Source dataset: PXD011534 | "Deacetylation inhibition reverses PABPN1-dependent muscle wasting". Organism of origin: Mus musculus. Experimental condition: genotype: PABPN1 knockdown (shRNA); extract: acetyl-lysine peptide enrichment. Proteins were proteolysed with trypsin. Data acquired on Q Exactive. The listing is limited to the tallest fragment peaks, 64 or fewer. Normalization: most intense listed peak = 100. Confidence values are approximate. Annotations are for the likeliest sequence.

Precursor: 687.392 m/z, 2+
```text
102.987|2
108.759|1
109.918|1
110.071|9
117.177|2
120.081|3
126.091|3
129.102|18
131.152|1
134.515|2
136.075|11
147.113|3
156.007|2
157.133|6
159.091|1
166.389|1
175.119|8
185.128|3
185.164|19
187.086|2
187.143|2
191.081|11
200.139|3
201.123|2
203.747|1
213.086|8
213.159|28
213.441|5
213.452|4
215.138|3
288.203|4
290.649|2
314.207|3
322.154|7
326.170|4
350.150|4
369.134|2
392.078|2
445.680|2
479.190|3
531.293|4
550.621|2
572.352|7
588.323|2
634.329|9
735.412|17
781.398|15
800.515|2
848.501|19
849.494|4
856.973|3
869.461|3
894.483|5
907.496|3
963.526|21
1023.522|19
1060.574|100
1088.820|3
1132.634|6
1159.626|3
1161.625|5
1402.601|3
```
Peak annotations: 175.119 is y1; 288.203 is y2; 572.352 is y4; 735.412 is y5; 848.501 is y6; 963.526 is y7; 1060.574 is y8; 1161.625 is y9; 213.159 is b2; 314.207 is b3; 185.164 is a2; 187.143 is int. LT-CO; 213.086 is int. PD; 215.138 is int. LT; 326.170 is int. PDL; 126.091 is Imm-K(ac)-NH3; 136.075 is Imm-Y
Proposed peptide: VLTPDLYNK[Acetyl]LR
Probability: 99%
Lower-ranked matches: -
PTMs: acetylation on K9; Chemical formula: C63H104N16O18; Theoretical neutral mass: 1372.7715 Da; Share of listed intensity explained: 57%; Cleavages seen: 8 of 10; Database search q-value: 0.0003; Species: Mus musculus; Precursor neutral mass: 1372.769 Da
Likely interfering peptide: YWEIFPNTFR, 2+, precursor 686.84. Ions: 350.150 is b2; 479.190 is b3; 634.329 is y5; 781.398 is y6; 894.483 is y7; 1023.522 is y8